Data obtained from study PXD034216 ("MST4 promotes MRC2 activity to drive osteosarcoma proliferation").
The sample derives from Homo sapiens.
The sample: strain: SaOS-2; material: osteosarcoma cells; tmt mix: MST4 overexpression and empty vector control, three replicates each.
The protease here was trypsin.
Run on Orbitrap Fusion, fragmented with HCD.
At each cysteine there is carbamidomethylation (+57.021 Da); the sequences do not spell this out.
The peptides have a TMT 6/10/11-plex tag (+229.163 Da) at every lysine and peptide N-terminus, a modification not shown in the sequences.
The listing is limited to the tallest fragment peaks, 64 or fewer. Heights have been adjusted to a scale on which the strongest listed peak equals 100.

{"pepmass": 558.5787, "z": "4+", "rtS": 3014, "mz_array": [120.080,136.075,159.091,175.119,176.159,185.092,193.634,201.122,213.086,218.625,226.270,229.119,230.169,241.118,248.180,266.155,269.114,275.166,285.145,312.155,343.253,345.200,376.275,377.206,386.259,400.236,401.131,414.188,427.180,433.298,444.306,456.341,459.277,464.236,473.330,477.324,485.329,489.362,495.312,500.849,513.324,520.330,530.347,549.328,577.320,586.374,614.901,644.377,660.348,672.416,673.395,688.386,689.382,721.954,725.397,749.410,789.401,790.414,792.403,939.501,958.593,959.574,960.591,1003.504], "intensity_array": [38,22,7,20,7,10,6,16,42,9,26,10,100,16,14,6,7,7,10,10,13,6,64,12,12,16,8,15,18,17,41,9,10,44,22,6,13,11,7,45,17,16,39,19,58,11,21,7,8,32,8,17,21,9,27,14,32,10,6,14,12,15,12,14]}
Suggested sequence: M(ox)SLPDVDLDLKGPK (very strong, 99%)
Mods: oxidation on M1; Calculated mass: 2230.2851 Da; Mass error: +0.2 ppm; Bonds covered: 11 of 13; Protein's organism: Homo sapiens; Neutral mass: 2230.286 Da
Annotation: 376.275 -> y_1; 473.330 -> y_2; 530.347 -> y_3; 444.306 -> y_4^2; 500.849 -> y_5^2; 614.901 -> y_7^2; 672.416 -> y_8^2; 721.954 -> y_9^2; 377.206 -> b_1; 464.236 -> b_2; 577.320 -> b_3; 789.401 -> b_5; 1003.504 -> b_7; 513.324 -> y_3-NH3; 400.236 -> b_2-CH4SO; 939.501 -> b_7-CH4SO; 549.328 -> a_3; 312.155 -> int PDV; 427.180 -> int PDVD; 586.374 -> int DLK; 230.169 -> tag ion